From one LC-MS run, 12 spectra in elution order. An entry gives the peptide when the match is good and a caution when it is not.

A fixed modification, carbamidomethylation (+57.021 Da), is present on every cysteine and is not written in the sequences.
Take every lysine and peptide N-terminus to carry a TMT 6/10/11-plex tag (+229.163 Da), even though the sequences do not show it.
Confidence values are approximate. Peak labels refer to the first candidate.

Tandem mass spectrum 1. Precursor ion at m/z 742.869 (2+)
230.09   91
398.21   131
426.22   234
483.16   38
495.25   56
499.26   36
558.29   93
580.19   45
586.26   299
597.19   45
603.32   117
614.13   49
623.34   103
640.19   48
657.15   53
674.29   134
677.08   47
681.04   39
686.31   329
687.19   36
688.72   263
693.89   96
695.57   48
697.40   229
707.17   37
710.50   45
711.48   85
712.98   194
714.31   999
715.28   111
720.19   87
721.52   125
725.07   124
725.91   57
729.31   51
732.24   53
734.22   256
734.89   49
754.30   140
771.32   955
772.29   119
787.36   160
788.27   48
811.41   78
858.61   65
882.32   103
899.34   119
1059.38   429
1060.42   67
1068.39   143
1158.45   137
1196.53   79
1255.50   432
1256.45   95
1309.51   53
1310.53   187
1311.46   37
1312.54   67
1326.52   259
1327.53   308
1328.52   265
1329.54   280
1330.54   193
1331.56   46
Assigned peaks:
  674.29 y5+
  771.32 y6+ +P
  899.34 y7+ +Q
  1059.38 y8+ +C
  1158.45 y9+ +V
  426.22 b2+ +PV
  586.26 b3+ +C
  714.31 b4+ +Q
  811.41 b5+ +P
  1068.39 b7+ +PC
  1196.53 b8+ +Q
  1310.53 b9+ +N
  657.15 y5-NH3+
  754.30 y6-NH3+
  882.32 y7-NH3+
  697.40 b4-NH3+
  398.21 a2+
  558.29 a3+
  686.31 a4+
  715.28 b4+ iso1
  772.29 y6+ iso1
  1060.42 y8+ iso1
  1311.46 b9+ iso1
Plausible peptides:
1. PVCQPPCQNR, probability 99%
Monoisotopic mass: 1483.7227 Da; Share of listed intensity explained: 53%; Source protein: Latent-transforming growth factor beta-binding protein 2 (Ltbp2, O08999); Protein positions: 183-192

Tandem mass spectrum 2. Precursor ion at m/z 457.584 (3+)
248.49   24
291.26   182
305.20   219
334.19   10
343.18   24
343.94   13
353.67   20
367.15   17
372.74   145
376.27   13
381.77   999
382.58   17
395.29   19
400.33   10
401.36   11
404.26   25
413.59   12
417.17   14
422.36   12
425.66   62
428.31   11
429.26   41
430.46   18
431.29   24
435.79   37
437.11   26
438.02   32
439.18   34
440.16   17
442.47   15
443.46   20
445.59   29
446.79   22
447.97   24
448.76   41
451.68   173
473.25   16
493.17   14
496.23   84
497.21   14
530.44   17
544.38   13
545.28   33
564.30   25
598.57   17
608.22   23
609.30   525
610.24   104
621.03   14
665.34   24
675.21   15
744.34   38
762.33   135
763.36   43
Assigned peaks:
  564.30 y4+
  665.34 y5+ +T
  762.33 y6+ +P
  381.77 y6++
  496.23 b2+ +HE
  609.30 b3+ +I
  305.20 b3++
  353.67 b4++ +P
  404.26 b5++ +T
  372.74 y6-H2O++
  451.68 precursor-H2O+++
  497.21 b2+ iso1
  610.24 b3+ iso1
  763.36 y6+ iso1
Plausible peptides:
1. HEIPTAQW(kyn)R, probability 75%

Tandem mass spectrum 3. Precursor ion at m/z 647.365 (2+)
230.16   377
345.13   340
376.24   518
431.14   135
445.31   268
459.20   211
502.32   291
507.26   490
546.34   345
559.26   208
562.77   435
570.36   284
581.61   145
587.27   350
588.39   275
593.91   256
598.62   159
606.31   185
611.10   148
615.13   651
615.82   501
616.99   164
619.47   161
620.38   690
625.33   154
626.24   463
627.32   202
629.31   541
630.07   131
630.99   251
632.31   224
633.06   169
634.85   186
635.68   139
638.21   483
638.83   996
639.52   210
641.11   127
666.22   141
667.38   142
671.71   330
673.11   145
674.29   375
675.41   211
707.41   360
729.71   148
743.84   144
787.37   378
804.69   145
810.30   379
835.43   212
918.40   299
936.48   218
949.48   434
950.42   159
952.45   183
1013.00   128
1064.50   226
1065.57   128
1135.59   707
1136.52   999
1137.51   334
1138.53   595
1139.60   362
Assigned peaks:
  376.24 y1+ +K
  507.26 y2+ +M
  620.38 y3+ +I
  707.41 y4+ +S
  835.43 y5+ +Q
  949.48 y6+ +N
  345.13 b1+ +D
  459.20 b2+ +N
  587.27 b3+ +Q
  674.29 b4+ +S
  787.37 b5+ +I
  918.40 b6+ +M
  431.14 a2+
  559.26 a3+
  638.21 precursor-H2O++
  675.41 b4+ iso1
  950.42 y6+ iso1
Plausible peptides:
1. DNQSIMK, probability 99%
Monoisotopic mass: 1292.7164 Da; Share of listed intensity explained: 30%; Source protein: Collagen alpha-5(VI) chain (Col6a5, A6H584); Protein positions: 2068-2074; Cleavage: one end was not made by the enzyme

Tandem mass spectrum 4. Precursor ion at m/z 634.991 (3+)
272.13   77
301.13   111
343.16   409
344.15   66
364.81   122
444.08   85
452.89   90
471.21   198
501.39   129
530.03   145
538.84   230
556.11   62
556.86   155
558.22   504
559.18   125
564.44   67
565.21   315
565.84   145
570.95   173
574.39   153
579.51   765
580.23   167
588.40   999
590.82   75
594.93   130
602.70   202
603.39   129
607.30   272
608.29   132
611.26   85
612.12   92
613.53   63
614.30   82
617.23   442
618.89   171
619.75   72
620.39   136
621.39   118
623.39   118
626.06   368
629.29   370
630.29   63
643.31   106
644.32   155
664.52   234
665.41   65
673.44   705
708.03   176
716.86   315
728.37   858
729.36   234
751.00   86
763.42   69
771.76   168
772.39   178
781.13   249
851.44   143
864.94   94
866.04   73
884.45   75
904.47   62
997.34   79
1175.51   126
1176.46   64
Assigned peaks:
  343.16 y3+ +PAR
  471.21 y4+ +Q
  558.22 y5+ +S
  629.29 y6+ +A
  728.37 y7+ +V
  364.81 y7++
  884.45 y9+ +GV
  564.44 y11++ +QD
  301.13 b1+ +A
  904.47 b6+
  538.84 b8++ +DG
  1175.51 b9+ +V
  588.40 b9++
  673.44 b11++ +VA
  716.86 b12++ +S
  781.13 b13++ +Q
  864.94 b15++ +PA
  611.26 y6-H2O+
  644.32 b4-H2O+
  579.51 b9-H2O++
  664.52 b11-H2O++
  708.03 b12-H2O++
  559.18 y5+ iso1
  630.29 y6+ iso1
  729.36 y7+ iso1
  1176.46 b9+ iso1
Plausible peptides:
1. AW(kyn)GNNQDGVVASQPAR, probability 75%

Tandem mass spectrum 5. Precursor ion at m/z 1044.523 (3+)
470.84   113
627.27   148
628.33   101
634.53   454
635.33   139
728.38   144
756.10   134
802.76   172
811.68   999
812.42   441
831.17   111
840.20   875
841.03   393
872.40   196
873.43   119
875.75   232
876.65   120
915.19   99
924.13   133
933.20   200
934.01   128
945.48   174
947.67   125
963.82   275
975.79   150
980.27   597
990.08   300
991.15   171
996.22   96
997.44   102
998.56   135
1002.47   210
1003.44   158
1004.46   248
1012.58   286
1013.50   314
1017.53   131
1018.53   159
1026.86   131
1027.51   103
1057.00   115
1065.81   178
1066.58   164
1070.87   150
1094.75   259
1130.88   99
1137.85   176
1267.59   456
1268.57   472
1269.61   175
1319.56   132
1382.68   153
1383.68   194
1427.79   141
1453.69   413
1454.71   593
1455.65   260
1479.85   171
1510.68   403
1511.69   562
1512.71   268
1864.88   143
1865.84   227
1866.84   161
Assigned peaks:
  627.27 y6+
  728.38 y7+ +T
  872.40 y9+ +GS
  1267.59 y13+
  634.53 y13++
  811.68 y17++
  840.20 y18++ +G
  875.75 y19++ +A
  1065.81 y23++
  1137.85 y25++ +SG
  945.48 b9+
  1002.47 b10+ +G
  1382.68 b14+
  1453.69 b15+ +A
  1510.68 b16+ +G
  756.10 b16++
  1864.88 b20+
  933.20 b20++
  1130.88 b24++
  924.13 b20-H2O++
  873.43 y9+ iso1
  1003.44 b10+ iso1
Plausible peptides:
1. GPTGSAGTSGPP(ox)GLAGPP(ox)GSP(ox)GPQGSTGPQGIR, probability 25%
2. GPTGSAGTSGPP(ox)GLAGP(ox)PGSP(ox)GPQGSTGPQGIR, probability 10%
Localization is not certain.

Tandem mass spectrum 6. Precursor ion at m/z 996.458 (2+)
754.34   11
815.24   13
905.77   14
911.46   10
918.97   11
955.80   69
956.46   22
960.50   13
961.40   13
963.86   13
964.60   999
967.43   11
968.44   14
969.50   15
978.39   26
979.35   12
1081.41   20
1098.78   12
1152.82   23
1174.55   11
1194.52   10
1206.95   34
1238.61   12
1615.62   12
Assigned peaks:
  754.34 y6+
  1081.41 y9+ +NNV
  911.46 b5+
  1238.61 b8+ +NNV
Plausible peptides:
1. M(ox)FCNINNVCNFASR, probability 90%
Monoisotopic mass: 1990.9015 Da; Share of listed intensity explained: 4%; Source protein: Collagen IV NC1 domain-containing protein (Col4a5, Q8BNS7); Protein positions: 633-646; Cleavage: one end was not made by the enzyme

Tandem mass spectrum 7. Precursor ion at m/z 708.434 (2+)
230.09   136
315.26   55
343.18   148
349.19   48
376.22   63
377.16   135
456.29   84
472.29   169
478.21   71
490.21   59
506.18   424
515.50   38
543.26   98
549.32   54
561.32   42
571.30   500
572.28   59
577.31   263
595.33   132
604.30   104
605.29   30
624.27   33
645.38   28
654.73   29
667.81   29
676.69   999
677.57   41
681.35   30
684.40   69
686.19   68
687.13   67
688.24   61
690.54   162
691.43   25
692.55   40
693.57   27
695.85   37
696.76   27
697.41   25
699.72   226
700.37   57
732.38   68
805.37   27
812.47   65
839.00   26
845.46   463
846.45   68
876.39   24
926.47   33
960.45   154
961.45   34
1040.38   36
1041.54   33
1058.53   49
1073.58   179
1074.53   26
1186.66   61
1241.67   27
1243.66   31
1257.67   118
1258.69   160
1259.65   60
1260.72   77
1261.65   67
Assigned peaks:
  376.22 y1+ +K
  490.21 y2+ +N
  604.30 y3+ +N
  732.38 y4+ +Q
  845.46 y5+ +L
  960.45 y6+ +D
  1073.58 y7+ +L
  343.18 b1+ +L
  456.29 b2+ +L
  571.30 b3+ +D
  684.40 b4+ +L
  812.47 b5+ +Q
  926.47 b6+ +N
  472.29 y2-H2O+
  315.26 a1+
  543.26 a3+
  699.72 precursor-H2O++
  572.28 b3+ iso1
  605.29 y3+ iso1
  846.45 y5+ iso1
  961.45 y6+ iso1
  1074.53 y7+ iso1
Plausible peptides:
1. LLDLQNNK, probability 99%
Monoisotopic mass: 1414.8550 Da; Share of listed intensity explained: 41%; Source protein: Decorin (Dcn, P28654); Protein positions: 80-87; Cleavage: one end was not made by the enzyme

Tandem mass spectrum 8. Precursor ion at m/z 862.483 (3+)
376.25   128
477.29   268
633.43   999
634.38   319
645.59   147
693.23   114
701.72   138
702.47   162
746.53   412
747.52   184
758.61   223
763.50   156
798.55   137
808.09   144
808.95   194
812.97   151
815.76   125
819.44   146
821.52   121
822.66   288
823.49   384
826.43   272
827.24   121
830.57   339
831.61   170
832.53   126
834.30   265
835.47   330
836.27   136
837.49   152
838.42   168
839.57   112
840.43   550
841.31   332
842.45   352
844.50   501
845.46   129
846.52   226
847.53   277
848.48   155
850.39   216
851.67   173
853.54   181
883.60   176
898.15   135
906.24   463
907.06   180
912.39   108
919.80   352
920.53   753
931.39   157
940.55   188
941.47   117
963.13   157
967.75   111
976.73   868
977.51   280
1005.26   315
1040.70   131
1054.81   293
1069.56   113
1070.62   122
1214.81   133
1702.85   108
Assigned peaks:
  376.25 y1+ +K
  477.29 y2+ +T
  633.43 y4+ +GV
  746.53 y5+ +L
  883.60 y6+ +H
  940.55 y7+ +G
  1069.56 y8+ +E
  763.50 y12++
  906.24 y15++ +GVE
  645.59 b10++
  701.72 b11++ +I
  758.61 b12++ +L
  851.67 b14++ +EG
  919.80 b15++ +H
  976.73 b16++ +L
  1005.26 b17++ +G
  1054.81 b18++ +V
  1040.70 y18-H2O++
  842.45 b14-H2O++
  967.75 b16-H2O++
  634.38 y4+ iso1
  747.52 y5+ iso1
  941.47 y7+ iso1
Plausible peptides:
1. RTGETGVEETILEGHLGVTK with an M+1 precursor, probability 99%
Monoisotopic mass: 2583.4274 Da; Share of listed intensity explained: 43%; Source protein: Ubiquitin carboxyl-terminal hydrolase 9X (Usp9x, P70398); Protein positions: 1416-1435

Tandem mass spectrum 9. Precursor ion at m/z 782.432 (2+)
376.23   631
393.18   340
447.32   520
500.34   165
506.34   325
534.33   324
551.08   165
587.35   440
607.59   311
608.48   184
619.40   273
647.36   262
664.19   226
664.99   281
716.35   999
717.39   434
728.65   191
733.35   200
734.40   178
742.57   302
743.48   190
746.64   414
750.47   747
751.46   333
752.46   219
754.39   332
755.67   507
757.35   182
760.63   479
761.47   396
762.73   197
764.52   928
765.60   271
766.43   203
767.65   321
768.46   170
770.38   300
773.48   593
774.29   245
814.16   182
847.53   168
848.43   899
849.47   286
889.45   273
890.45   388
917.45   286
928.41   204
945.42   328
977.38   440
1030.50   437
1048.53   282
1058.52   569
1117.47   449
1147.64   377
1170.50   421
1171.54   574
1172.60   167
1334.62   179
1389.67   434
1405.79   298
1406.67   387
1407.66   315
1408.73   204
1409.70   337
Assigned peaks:
  587.35 y5+
  716.35 y6+ +E
  945.42 y8+ +ND
  1058.52 y9+ +L
  1171.54 y10+ +I
  393.18 b1+ +Y
  506.34 b2+ +I
  619.40 b3+ +L
  733.35 b4+ +N
  848.43 b5+ +D
  977.38 b6+ +E
  1048.53 b7+ +A
  1147.64 b8+ +V
  1389.67 b10+ +LE
  928.41 y8-NH3+
  1030.50 b7-H2O+
  773.48 precursor-H2O++
  717.39 y6+ iso1
  849.47 b5+ iso1
  1172.60 y10+ iso1
Plausible peptides:
1. YILNDEAVLER, probability 99%
Monoisotopic mass: 1562.8507 Da; Share of listed intensity explained: 38%; Source protein: Alpha-2-macroglobulin-P (A2m, Q6GQT1); Protein positions: 486-496; Cleavage: one end was not made by the enzyme

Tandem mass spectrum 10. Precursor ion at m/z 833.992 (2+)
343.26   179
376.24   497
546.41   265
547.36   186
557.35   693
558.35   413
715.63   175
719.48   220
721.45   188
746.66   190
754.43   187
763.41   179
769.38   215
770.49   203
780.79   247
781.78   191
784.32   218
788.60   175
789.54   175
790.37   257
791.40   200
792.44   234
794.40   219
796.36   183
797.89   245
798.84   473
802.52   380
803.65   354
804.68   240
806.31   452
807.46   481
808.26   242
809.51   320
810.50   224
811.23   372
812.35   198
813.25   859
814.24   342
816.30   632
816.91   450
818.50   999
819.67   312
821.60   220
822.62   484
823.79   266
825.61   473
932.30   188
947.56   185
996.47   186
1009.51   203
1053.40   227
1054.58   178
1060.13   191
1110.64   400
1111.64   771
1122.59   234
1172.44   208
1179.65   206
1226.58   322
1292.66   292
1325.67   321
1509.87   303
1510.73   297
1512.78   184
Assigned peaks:
  376.24 y1+ +K
  546.41 y3+ +GI
  822.62 y5+ +YL
  1110.64 y8+ +SSN
  343.26 b1+ +L
  557.35 b3+ +VD
  823.79 y5+ iso1
Plausible peptides:
1. LVDSSNYLGIK, probability 35%

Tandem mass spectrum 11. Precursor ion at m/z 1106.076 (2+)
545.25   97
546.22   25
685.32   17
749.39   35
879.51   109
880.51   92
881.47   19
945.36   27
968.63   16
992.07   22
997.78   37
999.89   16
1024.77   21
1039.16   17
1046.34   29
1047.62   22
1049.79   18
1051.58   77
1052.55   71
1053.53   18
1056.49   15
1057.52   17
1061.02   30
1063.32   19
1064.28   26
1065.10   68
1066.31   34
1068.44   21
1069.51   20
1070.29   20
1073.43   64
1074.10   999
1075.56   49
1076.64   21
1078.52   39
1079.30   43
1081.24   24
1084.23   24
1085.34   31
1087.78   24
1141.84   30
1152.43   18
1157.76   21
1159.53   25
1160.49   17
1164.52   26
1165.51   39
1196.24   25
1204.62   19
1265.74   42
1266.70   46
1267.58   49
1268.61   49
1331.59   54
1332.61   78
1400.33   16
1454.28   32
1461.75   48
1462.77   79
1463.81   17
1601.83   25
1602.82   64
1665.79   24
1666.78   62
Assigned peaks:
  879.51 y6+
  1051.58 y8+ +GD
  1265.74 y10+ +TI
  1461.75 y12+ +PV
  1665.79 y14+ +GM(ox)
  545.25 b3+ +EAD
  749.39 b5+ +GM(ox)
  945.36 b7+ +PV
  1159.53 b9+ +TI
  1331.59 b11+ +GD
  546.22 b3+ iso1
  1160.49 b9+ iso1
Plausible peptides:
1. EADGM(ox)PVTIGDGGLFEK with an M+1 precursor, probability 75%

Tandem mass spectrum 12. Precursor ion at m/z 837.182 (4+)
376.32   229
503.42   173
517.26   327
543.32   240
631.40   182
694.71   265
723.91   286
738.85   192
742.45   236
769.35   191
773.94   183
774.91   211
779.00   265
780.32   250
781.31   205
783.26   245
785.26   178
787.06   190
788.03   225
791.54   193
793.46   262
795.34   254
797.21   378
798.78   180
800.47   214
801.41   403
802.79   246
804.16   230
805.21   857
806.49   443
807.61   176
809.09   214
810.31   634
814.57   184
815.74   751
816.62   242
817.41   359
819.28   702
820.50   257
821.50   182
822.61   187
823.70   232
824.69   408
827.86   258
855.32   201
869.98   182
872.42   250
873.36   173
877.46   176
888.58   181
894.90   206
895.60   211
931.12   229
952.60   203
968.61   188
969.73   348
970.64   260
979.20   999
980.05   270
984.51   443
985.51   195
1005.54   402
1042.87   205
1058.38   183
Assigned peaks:
  376.32 y1+ +K
  795.34 y5+
  1005.54 y7+ +PL
  503.42 y7++
  894.90 y15++
  979.20 y17++ +PA
  517.26 b3+ +ESA
  742.45 b5+ +PQ
  855.32 b6+ +L
  984.51 b7+ +E
  985.51 b7+ iso1
Plausible peptides:
1. ESAPQLEM(ox)EQPAPLGTEAQSPLGSFQK with an M+1 precursor, probability 75%
2. ESAPQLEMEQP(ox)APLGTEAQSPLGSFQK with an M+1 precursor, probability 10%
Localization is not certain.
Source protein: Transforming, acidic coiled-coil containing protein 2 (Tacc2, E9Q8T1); Protein positions: 1042-1068

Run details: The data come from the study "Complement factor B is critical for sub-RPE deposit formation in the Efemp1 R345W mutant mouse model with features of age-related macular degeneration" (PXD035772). This sample is of Mus musculus origin. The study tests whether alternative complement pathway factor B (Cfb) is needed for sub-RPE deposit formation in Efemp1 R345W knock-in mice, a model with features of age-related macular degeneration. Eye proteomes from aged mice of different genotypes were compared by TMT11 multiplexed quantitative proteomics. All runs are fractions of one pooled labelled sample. Whole eyes minus lens; reduction, alkylation, ethanol-chloroform precipitation, trypsin digestion, TMT11 labelling, pooled, high-pH reversed-phase fractionation into 12 fractions, SPS-MS3 on Orbitrap Fusion Lumos. The sample was digested using trypsin. Which instrument and fragmentation? Orbitrap Fusion Lumos and CID. MS2 resolution: low (0.5 m/z tolerance).